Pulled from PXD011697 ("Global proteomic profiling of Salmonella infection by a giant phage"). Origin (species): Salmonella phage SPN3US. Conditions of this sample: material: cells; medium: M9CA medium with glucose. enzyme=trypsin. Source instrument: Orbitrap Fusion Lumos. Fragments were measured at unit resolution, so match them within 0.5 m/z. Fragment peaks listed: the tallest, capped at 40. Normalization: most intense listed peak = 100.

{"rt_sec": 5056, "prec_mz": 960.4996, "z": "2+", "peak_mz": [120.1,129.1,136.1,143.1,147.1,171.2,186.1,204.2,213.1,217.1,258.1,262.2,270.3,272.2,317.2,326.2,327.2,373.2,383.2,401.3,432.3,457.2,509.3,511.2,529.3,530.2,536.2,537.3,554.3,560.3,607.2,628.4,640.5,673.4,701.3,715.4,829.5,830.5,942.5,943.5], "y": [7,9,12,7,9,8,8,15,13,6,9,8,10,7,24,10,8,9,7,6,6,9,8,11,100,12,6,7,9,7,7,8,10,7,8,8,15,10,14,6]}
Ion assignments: 120.1 is F immonium; 129.1 is y1-H2O; 143.1 is a2; 147.1 is y1; 171.2 is b2; 186.1 is y2-H2O; 204.2 is y2; 272.2 is b3; 317.2 is y3; 432.3 is y4; 457.2 is b5; 511.2 is y5-H2O; 529.3 is y5; 530.2 is y5 isotope; 554.3 is b6-NH3; 628.4 is y6; 701.3 is b7-NH3; 715.4 is y7; 829.5 is y8; 830.5 is y8 isotope; 942.5 is y9; 943.5 is y9 isotope
Suggested sequence: GLTNANFM[Oxidation]IINSVPDLGK
Assignment confidence: very strong
Modified residues: oxidation on M8; Theoretical neutral mass: 1918.9822 Da; Error: +1.2 ppm; Explained intensity: 67%; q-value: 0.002; Source protein: Uncharacterized protein (SPN3US_0022, G5DEB5); Residues: 156-173; Taxon: Salmonella phage; Termini: one end was not made by the enzyme